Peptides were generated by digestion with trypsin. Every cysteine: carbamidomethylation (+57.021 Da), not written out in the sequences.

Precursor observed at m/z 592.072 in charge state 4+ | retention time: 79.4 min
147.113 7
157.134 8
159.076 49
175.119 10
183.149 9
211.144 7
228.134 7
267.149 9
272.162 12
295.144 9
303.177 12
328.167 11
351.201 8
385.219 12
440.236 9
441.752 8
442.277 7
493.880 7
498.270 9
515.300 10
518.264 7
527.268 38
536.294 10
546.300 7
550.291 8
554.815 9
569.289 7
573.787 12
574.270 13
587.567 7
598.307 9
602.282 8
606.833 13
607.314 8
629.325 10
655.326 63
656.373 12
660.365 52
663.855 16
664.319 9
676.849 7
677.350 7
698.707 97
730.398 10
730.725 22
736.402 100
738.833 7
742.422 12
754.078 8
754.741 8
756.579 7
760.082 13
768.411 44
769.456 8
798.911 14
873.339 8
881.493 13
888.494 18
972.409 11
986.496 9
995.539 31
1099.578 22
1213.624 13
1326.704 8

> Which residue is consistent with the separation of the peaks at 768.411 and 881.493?
That is a gap of 113.082, so it matches leucine or isoleucine (L/I) (residue mass 113.084).

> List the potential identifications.
1. SALDLRLPFDELNLLQSHQR 99%

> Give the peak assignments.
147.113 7 none
157.134 8 none
159.076 49 b2+
175.119 10 y1+
183.149 9 internal LP-CO
211.144 7 internal LP
228.134 7 internal LN
267.149 9 none
272.162 12 b3+
295.144 9 none
303.177 12 y2+
328.167 11 y5++
351.201 8 none
385.219 12 internal DLR
440.236 9 y3+
441.752 8 none
442.277 7 none
493.880 7 none
498.270 9 y8++
515.300 10 none
518.264 7 none
527.268 38 y4+
536.294 10 none
546.300 7 y9-NH3++
550.291 8 none
554.815 9 y9++
569.289 7 none
573.787 12 none
574.270 13 none
587.567 7 precursor-H2O++++
598.307 9 none
602.282 8 internal PFDEL
606.833 13 none
607.314 8 none
629.325 10 b11++
655.326 63 y5+
656.373 12 b6+
660.365 52 y16+++
663.855 16 none
664.319 9 none
676.849 7 y11++
677.350 7 b12-NH3++
698.707 97 y17+++
730.398 10 none
730.725 22 none
736.402 100 y18+++
738.833 7 none
742.422 12 none
754.078 8 none
754.741 8 none
756.579 7 none
760.082 13 y19+++
768.411 44 y6+
769.456 8 b7+
798.911 14 y13++
873.339 8 none
881.493 13 y7+
888.494 18 none
972.409 11 none
986.496 9 none
995.539 31 y8+
1099.578 22 none
1213.624 13 none
1326.704 8 none

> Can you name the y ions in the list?
y1, y2, y3, y4, y5, y6, y7, y8, y9, y11, y13, y16, y17, y18 and y19.

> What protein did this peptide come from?
leucine--tRNA ligase (TGME49_292080, S8GI40), residues 1197 to 1216.

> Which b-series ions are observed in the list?
b2, b3, b6, b7 and b11.